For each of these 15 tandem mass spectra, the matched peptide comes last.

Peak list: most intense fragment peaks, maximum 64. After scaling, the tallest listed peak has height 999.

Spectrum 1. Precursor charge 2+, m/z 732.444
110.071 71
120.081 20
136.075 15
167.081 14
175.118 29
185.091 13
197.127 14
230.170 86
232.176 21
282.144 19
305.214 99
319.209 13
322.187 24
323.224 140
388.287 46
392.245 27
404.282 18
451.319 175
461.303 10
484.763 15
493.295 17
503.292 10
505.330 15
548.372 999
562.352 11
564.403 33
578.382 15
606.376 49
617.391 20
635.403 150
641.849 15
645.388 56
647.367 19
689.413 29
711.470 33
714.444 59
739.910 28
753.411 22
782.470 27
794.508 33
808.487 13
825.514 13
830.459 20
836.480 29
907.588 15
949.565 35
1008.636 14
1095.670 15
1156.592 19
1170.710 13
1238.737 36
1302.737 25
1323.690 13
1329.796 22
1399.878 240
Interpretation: (+304.21)-STLM(+15.99)FLK(+304.21) (90%)
Calculated mass: 1462.8715 Da; Share of listed intensity explained: 21%; Cleavages seen: 6 of 6; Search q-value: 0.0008; Order not shown by the fragments: none
What each peak is: 451.32 (y1), 564.40 (y2), 711.47 (y3), 392.25 (b1), 493.30 (b2), 606.38 (b3), 753.41 (b4), 794.51 (y4-CH4SO), 907.59 (y5-CH4SO), 1008.64 (y6-CH4SO), 689.41 (b4-CH4SO), 836.48 (b5-CH4SO), 949.57 (b6-CH4SO), 578.38 (a3), 120.08 (imm(F)), 305.21 (cleaved tag)

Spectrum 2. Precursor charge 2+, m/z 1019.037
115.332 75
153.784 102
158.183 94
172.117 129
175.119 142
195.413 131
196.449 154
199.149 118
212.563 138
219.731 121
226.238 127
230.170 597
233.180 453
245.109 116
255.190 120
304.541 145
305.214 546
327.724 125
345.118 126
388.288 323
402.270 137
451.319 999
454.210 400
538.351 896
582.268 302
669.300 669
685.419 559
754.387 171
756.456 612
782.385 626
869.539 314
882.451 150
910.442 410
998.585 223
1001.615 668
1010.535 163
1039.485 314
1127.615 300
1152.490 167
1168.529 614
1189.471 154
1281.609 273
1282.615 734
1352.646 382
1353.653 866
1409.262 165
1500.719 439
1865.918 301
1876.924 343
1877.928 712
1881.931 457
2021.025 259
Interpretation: [+304.2071]-C[+45.9877]QSLQEELAFSK[+304.2071] (90%)
What each peak is: 451.32 (y1), 538.35 (y2), 685.42 (y3), 756.46 (y4), 869.54 (y5), 998.59 (y6), 1127.62 (y7), 454.21 (b1), 582.27 (b2), 669.30 (b3), 782.39 (b4), 910.44 (b5), 1039.49 (b6), 1168.53 (b7), 1281.61 (b8), 1352.65 (b9), 754.39 (a4), 882.45 (a5), 305.21 (cleaved tag)

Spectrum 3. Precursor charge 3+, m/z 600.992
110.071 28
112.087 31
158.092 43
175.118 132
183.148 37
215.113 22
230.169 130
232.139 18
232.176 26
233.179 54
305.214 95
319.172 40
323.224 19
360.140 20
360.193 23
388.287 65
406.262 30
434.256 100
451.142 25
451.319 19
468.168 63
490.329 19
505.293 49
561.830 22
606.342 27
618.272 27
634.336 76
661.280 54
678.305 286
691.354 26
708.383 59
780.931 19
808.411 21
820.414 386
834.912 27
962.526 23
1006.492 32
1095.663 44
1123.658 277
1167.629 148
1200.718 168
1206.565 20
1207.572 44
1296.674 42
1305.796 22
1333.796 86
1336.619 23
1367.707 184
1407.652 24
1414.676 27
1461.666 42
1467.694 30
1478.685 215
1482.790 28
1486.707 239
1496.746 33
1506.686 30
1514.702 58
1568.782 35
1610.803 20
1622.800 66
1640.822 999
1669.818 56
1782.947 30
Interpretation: [+304.2071]-EAEGK[+304.2071]PLC[+45.9877]SGR (90%)
What each peak is: 175.12 (y1), 232.14 (y2), 319.17 (y3), 468.17 (y4), 678.31 (y6), 1167.63 (y8), 1296.67 (y9), 1367.71 (y10), 434.26 (b1), 505.29 (b2), 634.34 (b3), 691.35 (b4), 1123.66 (b5), 1333.80 (b7), 1482.79 (b8), 158.09 (y1-NH3), 215.11 (y2-NH3), 451.14 (y4-NH3), 661.28 (y6-NH3), 406.26 (a1), 606.34 (a3), 1095.66 (a5), 1305.80 (a7), 360.14 (int(PLC[+45.9877])), 112.09 (imm(R-NH3)), 305.21 (cleaved tag)

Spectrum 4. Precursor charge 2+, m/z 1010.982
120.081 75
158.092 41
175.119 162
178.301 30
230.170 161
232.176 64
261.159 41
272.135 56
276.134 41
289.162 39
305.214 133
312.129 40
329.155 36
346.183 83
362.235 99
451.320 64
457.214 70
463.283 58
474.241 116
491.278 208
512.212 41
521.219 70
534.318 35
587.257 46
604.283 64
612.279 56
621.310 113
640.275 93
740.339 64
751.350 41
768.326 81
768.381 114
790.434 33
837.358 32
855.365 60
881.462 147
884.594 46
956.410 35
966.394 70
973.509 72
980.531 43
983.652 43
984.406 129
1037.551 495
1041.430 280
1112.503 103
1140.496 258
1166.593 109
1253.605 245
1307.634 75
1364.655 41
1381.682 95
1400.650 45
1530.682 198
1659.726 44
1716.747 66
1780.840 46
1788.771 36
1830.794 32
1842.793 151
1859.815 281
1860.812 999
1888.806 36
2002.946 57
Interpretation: [+304.2071]-GEC[+45.9877]QSEGVLFFQGNR (90%)
What each peak is: 175.12 (y1), 289.16 (y2), 346.18 (y3), 474.24 (y4), 621.31 (y5), 768.38 (y6), 881.46 (y7), 980.53 (y8), 1037.55 (y9), 1166.59 (y10), 1381.68 (y12), 1530.68 (y13), 1659.73 (y14), 362.24 (b1), 491.28 (b2), 640.28 (b3), 768.33 (b4), 855.37 (b5), 984.41 (b6), 1041.43 (b7), 1140.50 (b8), 1400.65 (b10), 158.09 (y1-NH3), 272.14 (y2-NH3), 329.16 (y3-NH3), 457.21 (y4-NH3), 604.28 (y5-NH3), 751.35 (y6-NH3), 1364.66 (y12-NH3), 837.36 (b5-H2O), 966.39 (b6-H2O), 463.28 (a2), 612.28 (a3), 740.34 (a4), 956.41 (a6), 1112.50 (a8), 261.16 (int(LF)), 276.13 (int(FQ)), 120.08 (imm(F)), 305.21 (cleaved tag)

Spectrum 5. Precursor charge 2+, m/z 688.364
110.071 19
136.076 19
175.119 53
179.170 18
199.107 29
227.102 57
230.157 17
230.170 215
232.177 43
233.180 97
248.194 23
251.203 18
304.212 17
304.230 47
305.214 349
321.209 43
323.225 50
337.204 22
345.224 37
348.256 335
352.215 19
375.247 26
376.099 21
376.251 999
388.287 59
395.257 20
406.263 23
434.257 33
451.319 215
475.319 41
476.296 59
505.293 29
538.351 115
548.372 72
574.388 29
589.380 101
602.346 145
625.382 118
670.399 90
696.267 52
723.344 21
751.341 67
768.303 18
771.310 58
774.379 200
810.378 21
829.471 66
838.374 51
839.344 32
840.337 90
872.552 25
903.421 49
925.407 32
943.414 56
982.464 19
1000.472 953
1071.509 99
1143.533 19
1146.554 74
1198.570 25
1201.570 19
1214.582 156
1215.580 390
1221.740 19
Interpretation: [+304.2071]-APEC[+45.9877]SSK[+304.2071] (90%)
What each peak is: 451.32 (y1), 538.35 (y2), 625.38 (y3), 774.38 (y4), 903.42 (y5), 1000.47 (y6), 376.25 (b1), 602.35 (b3), 751.34 (b4), 838.37 (b5), 925.41 (b6), 982.46 (y6-H2O), 348.26 (a1), 723.34 (a4), 810.38 (a5), 199.11 (int(PE-CO)), 227.10 (int(PE)), 376.10 (int(PEC[+45.9877])), 305.21 (cleaved tag)

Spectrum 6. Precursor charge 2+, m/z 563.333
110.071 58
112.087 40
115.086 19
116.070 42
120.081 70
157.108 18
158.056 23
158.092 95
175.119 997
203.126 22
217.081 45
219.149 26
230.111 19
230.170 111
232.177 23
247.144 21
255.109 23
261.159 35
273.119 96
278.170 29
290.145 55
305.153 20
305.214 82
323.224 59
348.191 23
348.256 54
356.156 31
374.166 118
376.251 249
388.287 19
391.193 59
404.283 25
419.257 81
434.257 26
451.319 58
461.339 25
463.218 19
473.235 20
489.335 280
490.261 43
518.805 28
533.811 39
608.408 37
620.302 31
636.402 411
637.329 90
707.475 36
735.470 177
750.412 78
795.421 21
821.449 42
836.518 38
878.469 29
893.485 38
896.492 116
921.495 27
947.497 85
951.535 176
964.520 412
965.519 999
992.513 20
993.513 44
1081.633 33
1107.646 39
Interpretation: (+304.21)-AIFVTDR (99%)
Calculated mass: 1124.6514 Da; Share of listed intensity explained: 54%; Cleavages seen: 6 of 6; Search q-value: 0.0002; Order not shown by the fragments: none
What each peak is: 175.12 (y1), 290.15 (y2), 391.19 (y3), 490.26 (y4), 637.33 (y5), 750.41 (y6), 376.25 (b1), 489.34 (b2), 636.40 (b3), 735.47 (b4), 836.52 (b5), 157.11 (y1-H2O), 158.09 (y1-NH3), 273.12 (y2-NH3), 374.17 (y3-NH3), 473.24 (y4-NH3), 620.30 (y5-NH3), 348.26 (a1), 461.34 (a2), 608.41 (a3), 707.48 (a4), 217.08 (int(TD)), 219.15 (int(FV-CO)), 247.14 (int(FV)), 261.16 (int(IF)), 348.19 (int(FVT)), 463.22 (int(FVTD)), 112.09 (imm(R-NH3)), 120.08 (imm(F)), 305.21 (cleaved tag)

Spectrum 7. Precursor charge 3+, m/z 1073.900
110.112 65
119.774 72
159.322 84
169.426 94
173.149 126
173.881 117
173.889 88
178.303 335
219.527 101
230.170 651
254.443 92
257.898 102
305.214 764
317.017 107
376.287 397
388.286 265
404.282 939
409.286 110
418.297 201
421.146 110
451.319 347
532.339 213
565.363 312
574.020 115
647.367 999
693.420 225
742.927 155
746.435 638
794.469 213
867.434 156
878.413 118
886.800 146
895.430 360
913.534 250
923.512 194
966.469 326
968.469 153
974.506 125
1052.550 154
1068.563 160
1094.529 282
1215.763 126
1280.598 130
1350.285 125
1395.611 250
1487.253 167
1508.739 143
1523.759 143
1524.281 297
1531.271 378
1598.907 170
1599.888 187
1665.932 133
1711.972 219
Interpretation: [+304.2071]-VQDVC[+45.9877]AQGEDILNK[+304.2071]EETQNK[+304.2071] (90%)
What each peak is: 451.32 (y1), 565.36 (y2), 693.42 (y3), 794.47 (y4), 923.51 (y5), 1052.55 (y6), 742.93 (y7++), 1598.91 (y8), 1711.97 (y9), 404.28 (b1), 532.34 (b2), 647.37 (b3), 746.44 (b4), 895.43 (b5), 966.47 (b6), 1094.53 (b7), 1280.60 (b9), 1395.61 (b10), 878.41 (b5-NH3), 376.29 (a1), 867.43 (a5), 305.21 (cleaved tag)

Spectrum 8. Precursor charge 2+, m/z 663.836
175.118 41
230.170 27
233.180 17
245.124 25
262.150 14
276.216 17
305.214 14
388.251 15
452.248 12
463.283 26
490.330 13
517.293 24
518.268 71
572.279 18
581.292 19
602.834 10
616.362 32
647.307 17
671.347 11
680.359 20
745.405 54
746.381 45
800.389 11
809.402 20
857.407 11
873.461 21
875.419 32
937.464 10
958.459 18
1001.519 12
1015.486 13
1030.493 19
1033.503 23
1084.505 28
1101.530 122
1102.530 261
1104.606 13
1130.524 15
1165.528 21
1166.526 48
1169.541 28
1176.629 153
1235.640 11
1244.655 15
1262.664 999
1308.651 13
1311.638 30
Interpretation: (+304.21)-M(+15.99)EVEQQSR (90%)
Calculated mass: 1325.6570 Da; Share of listed intensity explained: 20%; Cleavages seen: 7 of 7; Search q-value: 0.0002; Order not shown by the fragments: none
What each peak is: 175.12 (y1), 262.15 (y2), 518.27 (y4), 647.31 (y5), 746.38 (y6), 875.42 (y7), 452.25 (b1), 581.29 (b2), 680.36 (b3), 809.40 (b4), 937.46 (b5), 245.12 (y2-NH3), 857.41 (y7-H2O), 517.29 (b2-CH4SO), 616.36 (b3-CH4SO), 745.41 (b4-CH4SO), 873.46 (b5-CH4SO), 1001.52 (b6-CH4SO), 305.21 (cleaved tag)

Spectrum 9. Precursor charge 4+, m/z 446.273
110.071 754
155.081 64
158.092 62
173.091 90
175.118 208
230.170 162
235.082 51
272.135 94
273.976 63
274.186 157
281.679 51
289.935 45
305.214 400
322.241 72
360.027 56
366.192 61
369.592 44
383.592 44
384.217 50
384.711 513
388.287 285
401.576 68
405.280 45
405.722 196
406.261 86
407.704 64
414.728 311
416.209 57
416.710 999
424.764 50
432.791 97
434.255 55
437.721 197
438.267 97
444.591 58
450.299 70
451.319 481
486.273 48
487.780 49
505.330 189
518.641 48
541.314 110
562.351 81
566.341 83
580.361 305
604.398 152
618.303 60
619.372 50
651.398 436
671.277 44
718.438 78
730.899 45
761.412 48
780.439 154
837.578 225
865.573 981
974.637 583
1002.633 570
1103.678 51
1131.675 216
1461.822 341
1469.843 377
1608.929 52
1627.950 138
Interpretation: (+304.21)-QK(+304.21)HEAEK(+304.21) (98%)
Calculated mass: 1781.0617 Da; Share of listed intensity explained: 47%; Cleavages seen: 5 of 6; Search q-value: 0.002; Order not shown by the fragments: Q1-K2
What each peak is: 451.32 (y1), 580.36 (y2), 651.40 (y3), 780.44 (y4), 865.57 (b2), 1002.63 (b3), 1131.68 (b4), 566.34 (b4++), 401.58 (b5+++), 444.59 (b6+++), 562.35 (y2-H2O), 281.68 (y2-H2O++), 405.28 (a1), 837.58 (a2), 974.64 (a3), 1103.68 (a4), 110.07 (imm(H)), 305.21 (cleaved tag)

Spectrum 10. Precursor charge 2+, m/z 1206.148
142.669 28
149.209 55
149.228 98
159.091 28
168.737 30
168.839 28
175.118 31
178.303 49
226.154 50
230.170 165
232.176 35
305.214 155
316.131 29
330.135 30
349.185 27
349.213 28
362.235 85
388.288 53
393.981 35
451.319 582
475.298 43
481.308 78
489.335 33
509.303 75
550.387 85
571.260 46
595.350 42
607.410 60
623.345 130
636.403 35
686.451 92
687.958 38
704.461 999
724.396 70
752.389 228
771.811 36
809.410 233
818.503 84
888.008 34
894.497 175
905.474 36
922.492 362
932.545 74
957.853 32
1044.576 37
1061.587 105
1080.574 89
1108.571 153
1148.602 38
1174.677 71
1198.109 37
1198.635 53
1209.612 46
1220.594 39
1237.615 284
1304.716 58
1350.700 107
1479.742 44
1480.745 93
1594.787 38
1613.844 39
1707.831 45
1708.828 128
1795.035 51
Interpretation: (+304.21)-GFNEGLWEIENNPGVK(+304.21) (99%)
Calculated mass: 2410.2778 Da; Share of listed intensity explained: 74%; Cleavages seen: 15 of 15; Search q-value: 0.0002; Order not shown by the fragments: none
What each peak is: 451.32 (y1), 550.39 (y2), 607.41 (y3), 704.46 (y4), 818.50 (y5), 932.55 (y6), 1061.59 (y7), 1174.68 (y8), 362.24 (b1), 509.30 (b2), 623.35 (b3), 752.39 (b4), 809.41 (b5), 922.49 (b6), 1108.57 (b7), 1237.62 (b8), 1350.70 (b9), 1479.74 (b10), 1707.83 (b12), 686.45 (y4-H2O), 905.47 (b6-NH3), 1220.59 (b8-NH3), 481.31 (a2), 595.35 (a3), 724.40 (a4), 894.50 (a6), 1080.57 (a7), 1209.61 (a8), 316.13 (int(WE)), 159.09 (imm(W)), 305.21 (cleaved tag)

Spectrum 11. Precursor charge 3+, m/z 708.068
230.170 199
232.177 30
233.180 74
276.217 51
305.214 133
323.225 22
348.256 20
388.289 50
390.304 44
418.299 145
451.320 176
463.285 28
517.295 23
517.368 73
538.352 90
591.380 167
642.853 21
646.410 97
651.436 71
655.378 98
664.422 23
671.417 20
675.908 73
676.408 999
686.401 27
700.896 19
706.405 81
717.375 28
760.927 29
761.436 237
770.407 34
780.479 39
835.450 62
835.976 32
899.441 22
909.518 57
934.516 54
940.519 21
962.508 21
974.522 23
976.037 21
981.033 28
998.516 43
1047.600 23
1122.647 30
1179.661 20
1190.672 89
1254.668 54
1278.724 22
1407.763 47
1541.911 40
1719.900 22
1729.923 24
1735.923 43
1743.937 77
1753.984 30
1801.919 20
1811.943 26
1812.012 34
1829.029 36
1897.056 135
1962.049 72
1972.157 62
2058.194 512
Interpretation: (+304.21)-M(+15.99)EAEK(+304.21)EELSK(+304.21) (90%)
Calculated mass: 2121.1809 Da; Share of listed intensity explained: 15%; Cleavages seen: 8 of 9; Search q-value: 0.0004; Order not shown by the fragments: A3-E4
What each peak is: 451.32 (y1), 538.35 (y2), 651.44 (y3), 780.48 (y4), 909.52 (y5), 671.42 (y6++), 1541.91 (y8), 835.98 (y9++), 517.30 (b2-CH4SO), 717.38 (b4-CH4SO), 1278.72 (b6-CH4SO), 1407.76 (b7-CH4SO), 305.21 (cleaved tag)

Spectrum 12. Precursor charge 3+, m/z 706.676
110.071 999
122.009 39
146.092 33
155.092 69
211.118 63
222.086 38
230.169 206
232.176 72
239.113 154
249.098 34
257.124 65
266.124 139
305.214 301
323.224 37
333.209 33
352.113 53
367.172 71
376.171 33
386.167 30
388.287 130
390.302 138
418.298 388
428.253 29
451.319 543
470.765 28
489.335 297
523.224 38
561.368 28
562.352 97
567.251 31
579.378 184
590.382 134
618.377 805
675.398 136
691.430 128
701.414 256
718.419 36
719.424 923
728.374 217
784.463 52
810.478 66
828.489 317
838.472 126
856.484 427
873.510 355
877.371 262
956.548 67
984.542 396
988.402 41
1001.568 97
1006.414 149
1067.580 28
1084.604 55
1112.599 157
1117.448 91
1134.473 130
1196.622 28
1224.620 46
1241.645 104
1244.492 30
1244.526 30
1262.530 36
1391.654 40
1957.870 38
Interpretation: [+304.2071]-LAETHQQEC[+45.9877]C[+45.9877]QK[+304.2071] (90%)
What each peak is: 451.32 (y1), 579.38 (y2), 728.37 (y3), 877.37 (y4), 1006.41 (y5), 1134.47 (y6), 1262.53 (y7), 418.30 (b1), 489.34 (b2), 618.38 (b3), 719.42 (b4), 856.48 (b5), 984.54 (b6), 1112.60 (b7), 1241.65 (b8), 561.37 (y2-H2O), 562.35 (y2-NH3), 988.40 (y5-H2O), 1117.45 (y6-NH3), 1244.53 (y7-H2O), 701.41 (b4-H2O), 838.47 (b5-H2O), 1224.62 (b8-NH3), 390.30 (a1), 590.38 (a3), 691.43 (a4), 828.49 (a5), 956.55 (a6), 1084.60 (a7), 211.12 (int(TH-CO)), 239.11 (int(TH)), 257.12 (int(QQ)), 266.12 (int(HQ)), 367.17 (int(THQ)), 386.17 (int(QQE)), 523.22 (int(HQQE)), 110.07 (imm(H)), 305.21 (cleaved tag)

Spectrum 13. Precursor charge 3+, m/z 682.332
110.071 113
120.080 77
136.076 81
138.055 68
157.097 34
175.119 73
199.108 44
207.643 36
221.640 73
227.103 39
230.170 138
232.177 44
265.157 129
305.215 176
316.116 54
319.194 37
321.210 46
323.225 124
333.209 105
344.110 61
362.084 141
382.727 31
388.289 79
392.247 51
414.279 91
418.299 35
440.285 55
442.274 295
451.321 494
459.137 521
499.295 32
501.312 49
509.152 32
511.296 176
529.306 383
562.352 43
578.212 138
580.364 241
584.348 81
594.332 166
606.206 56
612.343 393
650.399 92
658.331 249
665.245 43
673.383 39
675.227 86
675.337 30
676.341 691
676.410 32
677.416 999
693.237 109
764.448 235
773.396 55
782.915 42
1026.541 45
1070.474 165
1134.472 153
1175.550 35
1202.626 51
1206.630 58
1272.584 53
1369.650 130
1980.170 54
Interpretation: [+304.2071]-HSM[+15.9949]PPC[+45.9877]DFSPEK[+304.2071] (90%)
What each peak is: 451.32 (y1), 580.36 (y2), 677.42 (y3), 764.45 (y4), 382.73 (y4++), 1026.54 (y6), 1175.55 (y7), 1272.58 (y8), 1369.65 (y9), 442.27 (b1), 221.64 (b1++), 529.31 (b2), 265.16 (b2++), 676.34 (b3), 773.40 (b4), 1134.47 (b7), 562.35 (y2-H2O), 511.30 (b2-H2O), 612.34 (b3-CH4SO), 658.33 (b3-H2O), 1070.47 (b7-CH4SO), 414.28 (a1), 501.31 (a2), 199.11 (int(PE-CO)), 227.10 (int(PE)), 344.11 (int(PPC[+45.9877])), 362.08 (int(PC[+45.9877]D)), 459.14 (int(PPC[+45.9877]D)), 509.15 (int(PC[+45.9877]DF)), 606.21 (int(PPC[+45.9877]DF)), 693.24 (int(PPC[+45.9877]DFS)), 110.07 (imm(H)), 120.08 (imm(F)), 305.22 (cleaved tag)

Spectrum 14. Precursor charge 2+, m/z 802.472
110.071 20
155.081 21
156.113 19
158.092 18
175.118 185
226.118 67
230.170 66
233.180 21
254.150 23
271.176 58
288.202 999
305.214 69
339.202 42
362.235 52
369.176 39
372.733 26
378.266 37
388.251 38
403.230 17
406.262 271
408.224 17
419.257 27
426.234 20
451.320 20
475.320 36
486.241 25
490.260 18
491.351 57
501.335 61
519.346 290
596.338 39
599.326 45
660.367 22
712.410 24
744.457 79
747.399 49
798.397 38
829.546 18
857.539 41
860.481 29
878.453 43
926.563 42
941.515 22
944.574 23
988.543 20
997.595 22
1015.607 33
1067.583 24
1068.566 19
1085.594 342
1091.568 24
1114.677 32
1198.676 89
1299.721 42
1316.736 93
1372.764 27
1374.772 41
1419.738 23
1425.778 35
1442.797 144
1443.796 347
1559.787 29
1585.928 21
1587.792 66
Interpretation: (+304.21)-TLPQLSAVSDIR (99%)
Calculated mass: 1602.9266 Da; Share of listed intensity explained: 70%; Cleavages seen: 11 of 11; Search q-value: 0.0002; Order not shown by the fragments: none
What each peak is: 175.12 (y1), 288.20 (y2), 403.23 (y3), 490.26 (y4), 660.37 (y6), 747.40 (y7), 860.48 (y8), 988.54 (y9), 1085.59 (y10), 1198.68 (y11), 406.26 (b1), 519.35 (b2), 744.46 (b4), 857.54 (b5), 944.57 (b6), 1015.61 (b7), 1114.68 (b8), 1316.74 (b10), 158.09 (y1-NH3), 271.18 (y2-NH3), 1067.58 (y10-H2O), 1068.57 (y10-NH3), 501.34 (b2-H2O), 926.56 (b6-H2O), 997.60 (b7-H2O), 1299.72 (b10-NH3), 378.27 (a1), 491.35 (a2), 829.55 (a5), 226.12 (int(PQ)), 339.20 (int(LPQ)), 426.23 (int(PQLS)), 596.34 (int(PQLSAV)), 305.21 (cleaved tag)

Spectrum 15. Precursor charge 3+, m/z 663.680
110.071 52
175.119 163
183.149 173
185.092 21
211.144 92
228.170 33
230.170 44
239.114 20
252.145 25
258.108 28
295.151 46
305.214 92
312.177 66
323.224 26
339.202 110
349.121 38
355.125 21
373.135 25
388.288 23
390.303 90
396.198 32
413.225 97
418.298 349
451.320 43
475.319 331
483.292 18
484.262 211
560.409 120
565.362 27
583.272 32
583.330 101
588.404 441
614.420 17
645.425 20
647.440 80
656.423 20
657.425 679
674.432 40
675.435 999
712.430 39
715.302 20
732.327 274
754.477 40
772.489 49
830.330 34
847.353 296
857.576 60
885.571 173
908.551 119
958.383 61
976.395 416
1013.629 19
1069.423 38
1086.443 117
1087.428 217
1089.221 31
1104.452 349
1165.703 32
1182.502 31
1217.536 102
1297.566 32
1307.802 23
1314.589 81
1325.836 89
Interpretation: [+304.2071]-LGLSPLQEDC[+45.9877]VATHR (90%)
What each peak is: 175.12 (y1), 312.18 (y2), 413.23 (y3), 484.26 (y4), 583.33 (y5), 732.33 (y6), 847.35 (y7), 976.40 (y8), 1104.45 (y9), 1217.54 (y10), 1314.59 (y11), 418.30 (b1), 475.32 (b2), 588.40 (b3), 675.44 (b4), 772.49 (b5), 885.57 (b6), 1013.63 (b7), 295.15 (y2-NH3), 396.20 (y3-NH3), 715.30 (y6-NH3), 830.33 (y7-NH3), 958.38 (y8-H2O), 1086.44 (y9-H2O), 1087.43 (y9-NH3), 1297.57 (y11-NH3), 657.43 (b4-H2O), 754.48 (b5-H2O), 390.30 (a1), 560.41 (a3), 647.44 (a4), 857.58 (a6), 183.15 (int(PL-CO)), 185.09 (int(SP)), 211.14 (int(PL)), 239.11 (int(TH)), 258.11 (int(QE)), 339.20 (int(PLQ)), 355.13 (int(QED-H2O)), 373.14 (int(QED)), 583.27 (int(PLQED)), 110.07 (imm(H)), 305.21 (cleaved tag)

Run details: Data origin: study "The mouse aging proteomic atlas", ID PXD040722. Sample: Mus musculus. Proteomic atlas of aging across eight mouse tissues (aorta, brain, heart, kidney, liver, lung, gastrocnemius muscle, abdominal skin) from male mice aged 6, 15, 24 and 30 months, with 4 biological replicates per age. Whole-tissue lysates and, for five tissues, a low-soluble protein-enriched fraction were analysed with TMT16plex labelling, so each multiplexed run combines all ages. The peptides result from digestion with trypsin. These spectra were measured on Orbitrap Fusion Lumos.